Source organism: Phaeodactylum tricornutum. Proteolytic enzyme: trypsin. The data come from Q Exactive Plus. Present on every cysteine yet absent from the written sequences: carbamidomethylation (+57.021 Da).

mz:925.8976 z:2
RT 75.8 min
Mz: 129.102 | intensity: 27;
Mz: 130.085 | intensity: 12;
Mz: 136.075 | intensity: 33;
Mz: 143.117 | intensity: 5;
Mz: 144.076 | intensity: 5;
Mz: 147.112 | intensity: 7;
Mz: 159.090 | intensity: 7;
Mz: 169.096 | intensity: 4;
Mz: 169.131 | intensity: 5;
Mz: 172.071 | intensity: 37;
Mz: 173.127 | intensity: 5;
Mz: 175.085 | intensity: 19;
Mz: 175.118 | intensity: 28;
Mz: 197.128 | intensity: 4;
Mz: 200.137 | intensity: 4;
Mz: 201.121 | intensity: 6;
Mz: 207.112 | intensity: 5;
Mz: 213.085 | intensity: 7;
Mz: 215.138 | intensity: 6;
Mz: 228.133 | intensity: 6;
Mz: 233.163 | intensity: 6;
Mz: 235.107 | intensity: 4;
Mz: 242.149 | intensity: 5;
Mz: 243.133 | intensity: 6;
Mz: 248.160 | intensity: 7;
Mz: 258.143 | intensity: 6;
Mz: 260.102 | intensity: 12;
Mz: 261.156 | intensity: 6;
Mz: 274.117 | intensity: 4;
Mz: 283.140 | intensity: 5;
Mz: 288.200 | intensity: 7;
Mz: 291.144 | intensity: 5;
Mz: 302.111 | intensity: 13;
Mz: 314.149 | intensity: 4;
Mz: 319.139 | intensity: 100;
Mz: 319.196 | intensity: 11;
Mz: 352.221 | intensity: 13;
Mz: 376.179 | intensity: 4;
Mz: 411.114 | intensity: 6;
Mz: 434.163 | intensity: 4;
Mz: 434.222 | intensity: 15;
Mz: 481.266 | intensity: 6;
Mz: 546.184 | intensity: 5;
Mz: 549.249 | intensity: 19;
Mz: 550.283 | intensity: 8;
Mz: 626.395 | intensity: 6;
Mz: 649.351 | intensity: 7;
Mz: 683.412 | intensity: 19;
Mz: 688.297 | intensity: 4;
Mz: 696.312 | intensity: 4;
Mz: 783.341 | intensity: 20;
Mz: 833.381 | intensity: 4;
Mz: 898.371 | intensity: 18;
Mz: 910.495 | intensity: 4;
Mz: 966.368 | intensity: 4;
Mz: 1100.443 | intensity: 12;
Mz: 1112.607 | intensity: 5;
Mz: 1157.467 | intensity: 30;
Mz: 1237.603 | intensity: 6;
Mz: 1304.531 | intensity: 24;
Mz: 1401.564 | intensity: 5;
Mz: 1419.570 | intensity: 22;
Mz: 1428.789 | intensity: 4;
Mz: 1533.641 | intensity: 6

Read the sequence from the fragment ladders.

The precursor appears at m/z 925.8976 with charge 2+; its neutral mass is 1849.781 Da.

y series read C-terminus first; origin at water plus a proton (19.018):
y1 147.112: +128.094 = K
y2 248.160: +101.048 = T
y3 319.196: +71.036 = A
y4 434.222: +115.026 = D
y5 549.249: +115.027 = D
y6 696.312: +147.063 = F
y7 783.341: +87.029 = S
y8 898.371: +115.030 = D
y 1100.443: +202.072 = a gap that fits A + M, or D + S (order open)
y 1157.467: +57.024 = G
y 1304.531: +147.064 = F
y 1419.570: +115.039 = D
Delta mass, final y ion to intact peptide (MH+): 431.22 = a stretch of undetermined residues

b series | from N-terminus | start H+ (1.007):
b2 172.071: +171.064 = a gap that fits G + N (order open)
b3 319.139: +147.068 = F

Across the two ladders, b 319.139 to the complement of y 1419.570: 113.09 = L/I

Combined: {171.064}FLDFG{202.072}DSFDDATK. These steps give only the mass of each gap. L = Leu or Ile.

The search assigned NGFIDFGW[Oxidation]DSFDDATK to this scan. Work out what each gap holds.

Gap 171.064 -> NG (171.064)
Gap 202.072 -> W[Oxidation] (202.074)
Total: 1849.780 Da calculated, 1849.781 Da from the precursor.

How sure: 0.90
Annotated peaks:
- y1, 147.112
- y2, 248.160
- y3, 319.196
- y4, 434.222
- y5, 549.249
- y6, 696.312
- y7, 783.341
- y8, 898.371
- y9, 1100.443
- y10, 1157.467
- y11, 1304.531
- y12, 1419.570
- b2, 172.071
- b3, 319.139
- y1-H2O, 129.102
- y1-NH3, 130.085
- y12-H2O, 1401.564
- b3-NH3, 302.111
- a2, 144.076
- a3, 291.144
- int(SF-CO), 207.112
- int(FI-CO), 233.163
- int(SF), 235.107
- int(GW[Oxidation]), 260.102
- int(FI), 261.156
- immonium W, 159.090